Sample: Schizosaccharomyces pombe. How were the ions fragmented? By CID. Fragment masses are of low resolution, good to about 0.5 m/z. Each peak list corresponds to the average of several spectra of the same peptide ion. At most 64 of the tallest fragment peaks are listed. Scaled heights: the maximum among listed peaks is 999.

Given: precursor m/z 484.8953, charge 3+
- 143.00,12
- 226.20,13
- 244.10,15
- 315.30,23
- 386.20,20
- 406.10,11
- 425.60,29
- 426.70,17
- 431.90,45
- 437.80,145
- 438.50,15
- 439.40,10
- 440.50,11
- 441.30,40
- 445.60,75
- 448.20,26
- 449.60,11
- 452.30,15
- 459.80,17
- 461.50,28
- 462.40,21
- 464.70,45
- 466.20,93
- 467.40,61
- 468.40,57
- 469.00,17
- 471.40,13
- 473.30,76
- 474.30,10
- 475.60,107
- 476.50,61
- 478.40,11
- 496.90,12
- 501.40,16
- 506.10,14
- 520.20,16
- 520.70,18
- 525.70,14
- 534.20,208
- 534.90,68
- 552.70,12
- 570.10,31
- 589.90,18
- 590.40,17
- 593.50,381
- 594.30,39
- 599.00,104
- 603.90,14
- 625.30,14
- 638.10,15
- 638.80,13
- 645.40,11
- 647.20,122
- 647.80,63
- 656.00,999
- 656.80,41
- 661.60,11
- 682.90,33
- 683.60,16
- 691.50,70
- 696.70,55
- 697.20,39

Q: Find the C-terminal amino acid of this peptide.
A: Residue: lysine (K).

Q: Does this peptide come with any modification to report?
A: None to report.

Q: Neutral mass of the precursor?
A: 1451.664 Da, i.e. (m/z − 1.00728) × 3.

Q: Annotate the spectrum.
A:
  315.30 y3
  437.80 y12^3
  441.30 y8^2
  534.20 y10^2
  599.00 y11^2
  647.20 y12-18^2 or y12-17^2
  656.00 y12^2
  691.50 y13^2

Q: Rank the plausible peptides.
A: AANEGEHNESVPAK
Confidence: high, 98%

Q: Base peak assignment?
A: m/z 656.00 = y12^2; the last 12 residues (NEGEHNESVPAK), charge 2+.